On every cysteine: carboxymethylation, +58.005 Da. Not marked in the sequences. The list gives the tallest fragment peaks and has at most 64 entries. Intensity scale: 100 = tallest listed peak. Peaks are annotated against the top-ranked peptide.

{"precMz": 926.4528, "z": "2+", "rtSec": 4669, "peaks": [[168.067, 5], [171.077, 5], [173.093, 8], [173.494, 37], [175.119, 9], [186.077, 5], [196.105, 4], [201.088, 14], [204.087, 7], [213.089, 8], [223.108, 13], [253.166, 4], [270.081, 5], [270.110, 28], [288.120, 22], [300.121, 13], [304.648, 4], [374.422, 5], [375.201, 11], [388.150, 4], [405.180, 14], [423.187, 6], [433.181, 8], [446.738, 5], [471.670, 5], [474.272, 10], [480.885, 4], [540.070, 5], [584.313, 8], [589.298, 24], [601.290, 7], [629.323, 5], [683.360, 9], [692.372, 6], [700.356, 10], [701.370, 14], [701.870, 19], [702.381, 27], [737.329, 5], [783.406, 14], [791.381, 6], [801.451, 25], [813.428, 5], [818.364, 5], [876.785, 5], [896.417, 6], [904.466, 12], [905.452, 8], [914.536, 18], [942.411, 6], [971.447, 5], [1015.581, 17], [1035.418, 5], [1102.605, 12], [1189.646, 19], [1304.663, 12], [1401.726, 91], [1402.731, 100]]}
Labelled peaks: {"173.093": "a2", "175.119": "y1", "201.088": "b2", "213.089": "PD internal", "270.110": "b3-H2O", "288.120": "b3", "300.121": "PDS internal", "375.201": "y3", "474.272": "y4", "589.298": "y5", "701.370": "y13^2", "701.870": "y13^2+i", "702.381": "y6", "801.451": "y7", "914.536": "y8", "1015.581": "y9", "1102.605": "y10", "1189.646": "y11", "1304.663": "y12", "1401.726": "y13", "1402.731": "y13+i"}
Candidates:
1. AESYPDSSTLVIDVAER - high
Elemental formula: C79H126N20O31; Theoretical neutral mass: 1850.8898 Da; Explained intensity: 65%; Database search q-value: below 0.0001; Residues whose order the peaks leave open: A1-E2, A15-E16

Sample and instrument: The biological source of the sample is Sus scrofa. Sample conditions: material: vocal fold; treatment: decellularized. The protease used was trypsin. Spectrometer: Orbitrap Fusion.